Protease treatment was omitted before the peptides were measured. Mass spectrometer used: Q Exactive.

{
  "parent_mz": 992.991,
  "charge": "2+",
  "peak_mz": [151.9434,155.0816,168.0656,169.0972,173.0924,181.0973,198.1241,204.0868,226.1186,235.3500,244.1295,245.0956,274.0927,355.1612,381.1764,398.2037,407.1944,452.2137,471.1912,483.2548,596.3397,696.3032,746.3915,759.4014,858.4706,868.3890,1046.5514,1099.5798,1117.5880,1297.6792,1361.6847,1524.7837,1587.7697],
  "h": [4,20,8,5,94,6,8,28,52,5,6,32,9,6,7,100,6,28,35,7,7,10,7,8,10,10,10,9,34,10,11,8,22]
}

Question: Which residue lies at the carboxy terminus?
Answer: Glycine, i.e. G.

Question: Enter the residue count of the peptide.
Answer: It has 19 residues.

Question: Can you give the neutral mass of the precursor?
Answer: The value is 1983.967 Da, the product of (m/z − 1.00728) and 2.

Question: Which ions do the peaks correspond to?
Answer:
173.0924 y(2) +PG
244.1295 y(3) +A
398.2037 y(5) +PG
868.3890 y(9)
596.3397 b(5)
759.4014 b(6) +Y
858.4706 b(7) +V
1046.5514 b(9) +TS
1117.5880 b(10) +A
1361.6847 b(12) +PM[Oxidation]
1587.7697 b(14) +PE
155.0816 y(2)-H2O
226.1186 y(3)-H2O
1099.5798 b(10)-H2O
1297.6792 b(12)-CH4SO
169.0972 internal-AP
245.0956 internal-PM[Oxidation]
355.1612 internal-PQE
381.1764 internal-PEPG
452.2137 internal-PEPGA
471.1912 internal-PM[Oxidation]PE
483.2548 internal-PQEK

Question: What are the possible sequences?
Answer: {"LPQEKYVTSAPM[Oxidation]PEPGAPG": 0.99}

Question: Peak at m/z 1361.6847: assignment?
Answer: The annotation at m/z 1361.6847 is b(12), which stands for the first 12 residues (LPQEKYVTSAPM), charge 1+.

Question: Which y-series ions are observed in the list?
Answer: y2, y3, y5 and y9.

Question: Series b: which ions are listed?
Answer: b5, b6, b7, b9, b10, b12 and b14.